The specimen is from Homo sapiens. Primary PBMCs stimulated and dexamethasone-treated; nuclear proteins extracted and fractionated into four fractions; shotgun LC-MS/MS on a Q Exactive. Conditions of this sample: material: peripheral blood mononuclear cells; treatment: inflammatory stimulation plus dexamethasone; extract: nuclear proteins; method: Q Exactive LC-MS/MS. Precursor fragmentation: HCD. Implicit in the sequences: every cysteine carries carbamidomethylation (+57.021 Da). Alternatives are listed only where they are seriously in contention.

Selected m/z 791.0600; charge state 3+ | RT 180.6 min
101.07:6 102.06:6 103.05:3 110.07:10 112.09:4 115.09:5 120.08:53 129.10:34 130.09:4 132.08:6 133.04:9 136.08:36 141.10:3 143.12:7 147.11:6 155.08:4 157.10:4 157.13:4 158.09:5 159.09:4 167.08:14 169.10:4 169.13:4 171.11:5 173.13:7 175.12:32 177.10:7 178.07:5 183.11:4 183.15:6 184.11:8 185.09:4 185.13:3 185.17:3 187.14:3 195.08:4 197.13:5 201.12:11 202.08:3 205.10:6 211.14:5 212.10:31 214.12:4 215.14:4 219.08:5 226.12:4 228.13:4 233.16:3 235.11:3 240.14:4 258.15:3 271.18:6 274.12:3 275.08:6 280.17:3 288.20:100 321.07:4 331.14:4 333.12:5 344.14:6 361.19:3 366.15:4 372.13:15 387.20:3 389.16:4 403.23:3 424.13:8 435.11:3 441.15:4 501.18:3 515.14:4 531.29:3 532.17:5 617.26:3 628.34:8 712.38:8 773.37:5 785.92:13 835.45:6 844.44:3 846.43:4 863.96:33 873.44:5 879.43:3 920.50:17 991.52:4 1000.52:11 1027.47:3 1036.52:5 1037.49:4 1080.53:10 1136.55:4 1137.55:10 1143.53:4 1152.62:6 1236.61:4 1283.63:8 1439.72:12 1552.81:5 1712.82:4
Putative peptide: PNCCLGVFGLSLYTTERDLR - 99%
Calculated mass: 2370.1460 Da
Mass error: +5.1 ppm
Species: Homo sapiens
Stretches of unproven order: G9-E16
Peak assignments: 102.06 = Imm-E | 112.09 = Imm-R-NH3 | 120.08 = Imm-F | 129.10 = internal GV-CO | 133.04 = Imm-C(cam) | 136.08 = Imm-Y | 143.12 = internal LG-CO | 157.10 = internal GV | 158.09 = y1-NH3 | 171.11 = internal LG | 173.13 = internal LS-CO | 175.12 = y1 | 177.10 = internal FG-CO | 183.11 = internal LS-H2O | 184.11 = a2 | 195.08 = b2-NH3 | 201.12 = internal LS | 205.10 = internal FG | 212.10 = b2 | 240.14 = internal GLS-H2O | 258.15 = internal GLS | 271.18 = y2-NH3 | 274.12 = internal CL | 275.08 = internal NC | 280.17 = y4++ | 288.20 = y2 | 321.07 = internal CC | 331.14 = internal CLG | 344.14 = a3 | 361.19 = internal GVFG | 372.13 = b3 | 403.23 = y3 | 435.11 = internal NCC | 515.14 = b4-NH3 | 532.17 = b4 | 712.38 = y12++ | 785.92 = y13++ | 835.45 = y14++ | 863.96 = y15++ | 873.44 = y7-NH3 | 920.50 = y16++ | 991.52 = y17-H2O++ | 1000.52 = y17++ | 1036.52 = y8-NH3 | 1080.53 = y18++ | 1137.55 = y19++ | 1236.61 = y10-NH3 | 1552.81 = y13-H2O